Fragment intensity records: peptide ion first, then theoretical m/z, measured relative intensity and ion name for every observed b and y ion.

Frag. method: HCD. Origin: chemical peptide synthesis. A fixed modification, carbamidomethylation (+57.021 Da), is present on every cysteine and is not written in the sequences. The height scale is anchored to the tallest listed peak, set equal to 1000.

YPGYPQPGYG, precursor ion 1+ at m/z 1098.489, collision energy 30
  239.10, 50 y2
  261.12, 40 b2
  296.12, 30 y3
  318.14, 300 b3
  393.18, 1000 y4
  481.21, 180 b4
  521.24, 20 y5
  578.26, 30 b5
  618.29, 230 y6
  706.32, 220 b6
  781.35, 30 y7
  860.39, 20 b8
  935.43, 60 y9
  1023.46, 20 b9

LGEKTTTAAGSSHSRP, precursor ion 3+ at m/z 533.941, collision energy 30
  171.11, 232 b2
  248.63, 207 y4++
  292.15, 293 y5++
  300.16, 207 b3
  335.67, 342 y6++
  359.20, 354 y3
  364.18, 573 y7++
  366.20, 110 b7++
  399.70, 622 y8++
  435.21, 195 y9++
  465.75, 195 b10++
  485.74, 146 y10++
  536.26, 268 y11++
  583.29, 415 y5
  586.79, 463 y12++
  650.83, 305 y13++
  670.33, 427 y6
  727.35, 1000 y7
  731.39, 256 b7
  743.87, 537 y15++
  798.39, 463 y8
  802.43, 463 b8
  869.42, 207 y9
  873.47, 159 b9
  930.49, 134 b10

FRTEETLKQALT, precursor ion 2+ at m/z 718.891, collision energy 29
  120.07, 82 y1
  233.15, 110 y2
  304.18, 68 b2
  432.25, 68 y4
  534.27, 110 b4
  560.34, 110 y5
  567.30, 575 b9++
  602.82, 891 b10++
  645.36, 630 y11++
  659.36, 767 b11++
  663.31, 205 b5
  764.36, 219 b6
  877.44, 1000 b7
  1005.54, 712 b8
  1133.60, 151 y10
  1204.63, 68 b10

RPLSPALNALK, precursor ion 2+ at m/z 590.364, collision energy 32
  147.11, 790 y1
  254.16, 30 b2
  260.20, 490 y2
  276.17, 40 b5++
  311.69, 60 b6++
  331.23, 220 y3
  367.25, 70 b3
  368.23, 220 b7++
  425.25, 1000 b8++
  445.28, 140 y4
  454.28, 140 b4
  460.77, 720 b9++
  512.31, 30 y10++
  517.31, 30 b10++
  558.36, 50 y5
  622.37, 670 b6
  726.45, 70 y7
  735.45, 650 b7
  813.48, 50 y8
  849.49, 550 b8
  920.53, 1000 b9
  926.57, 20 y9
  1023.62, 140 y10
  1033.62, 530 b10

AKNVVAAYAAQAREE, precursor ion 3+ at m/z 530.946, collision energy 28
  148.06, 70 y1
  200.14, 50 b2
  277.10, 20 y2
  292.18, 30 b6++
  314.18, 20 b3
  316.65, 150 y5++
  327.70, 80 b7++
  352.17, 180 y6++
  387.69, 70 y7++
  409.23, 190 b8++
  413.25, 80 b4
  433.20, 220 y3
  444.75, 130 b9++
  469.22, 100 y8++
  480.27, 20 b10++
  504.24, 840 y4
  512.32, 120 b5
  583.36, 170 b6
  632.30, 920 y5
  654.39, 580 b7
  657.87, 40 b13++
  703.34, 1000 y6
  722.39, 30 b14++
  774.37, 510 y7
  817.46, 340 b8
  888.49, 190 b9
  937.44, 100 y8
  959.53, 50 b10
  1008.47, 20 y9
  1079.51, 20 y10